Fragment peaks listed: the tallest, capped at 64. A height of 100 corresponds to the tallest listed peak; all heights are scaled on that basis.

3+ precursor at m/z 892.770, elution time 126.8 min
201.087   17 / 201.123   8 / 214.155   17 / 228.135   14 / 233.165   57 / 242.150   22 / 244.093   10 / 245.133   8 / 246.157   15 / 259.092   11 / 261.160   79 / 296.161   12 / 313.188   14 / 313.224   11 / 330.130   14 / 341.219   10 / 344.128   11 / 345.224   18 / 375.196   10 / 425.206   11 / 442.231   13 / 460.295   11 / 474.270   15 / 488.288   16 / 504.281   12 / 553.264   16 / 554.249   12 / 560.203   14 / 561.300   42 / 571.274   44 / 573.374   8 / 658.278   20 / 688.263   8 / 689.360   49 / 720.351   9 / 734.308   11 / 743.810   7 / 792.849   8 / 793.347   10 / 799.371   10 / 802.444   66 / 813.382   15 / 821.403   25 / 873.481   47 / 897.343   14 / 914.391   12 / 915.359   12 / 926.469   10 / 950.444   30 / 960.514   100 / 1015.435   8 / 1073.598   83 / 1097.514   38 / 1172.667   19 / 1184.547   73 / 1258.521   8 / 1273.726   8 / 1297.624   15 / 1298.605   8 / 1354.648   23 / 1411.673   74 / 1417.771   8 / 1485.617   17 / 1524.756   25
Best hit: QLAEEPMDTDQGSTVLSAIQSEVAR selected as M+1 (strong)
Mods: none; Calculated monoisotopic mass: 2674.2756 Da; Residues the ladder does not order: Q1-L2, P6-M7, D10-Q11, G12-S13, A24-R25
Labelled peaks: AE internal (201.087), TV internal (201.123), a2 (214.155), b2 (242.150), DQ internal (244.093), y2 (246.157), EE internal (259.092), b3-17 (296.161), b3 (313.188), AEE internal (330.130), PMD internal (344.128), y3 (345.224), b4-17 (425.206), b4 (442.231), y4 (474.270), b5-18 (553.264), b5-17 (554.249), PMDTD internal (560.203), y5 (561.300), b5 (571.274), PMDTDQ internal (688.263), y6 (689.360), b7 (799.371), y7 (802.444), y8 (873.481), b8 (914.391), y9 (960.514), b9 (1015.435), y10 (1073.598), y11 (1172.667), b11 (1258.521), y12 (1273.726), y14 (1417.771), b14-18 (1485.617)

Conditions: The sample derives from Mus musculus. Proteins were proteolysed with trypsin. The spectra come from Q Exactive Plus, and fragmentation was by HCD.